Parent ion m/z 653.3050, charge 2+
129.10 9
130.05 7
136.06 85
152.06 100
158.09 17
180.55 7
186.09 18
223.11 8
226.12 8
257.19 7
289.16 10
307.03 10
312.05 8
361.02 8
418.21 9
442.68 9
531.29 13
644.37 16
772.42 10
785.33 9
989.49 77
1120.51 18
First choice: NAMGC[Carbamidomethyl]QILENR
Match confidence: confident
Monoisotopic mass: 1304.5965 Da
Error: -0.8 ppm
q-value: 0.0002
Protein: Tyrosine-protein kinase BTK (BTK, Q06187)
Species: Homo sapiens
Ions assigned: 289.16 [y2], 418.21 [y3], 531.29 [y4], 644.37 [y5], 772.42 [y6], 989.49 [y8], 1120.51 [y9], 186.09 [b2], 158.09 [a2]

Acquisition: The specimen is from Homo sapiens. Peptides were produced with trypsin as the protease. Acquired on Q Exactive.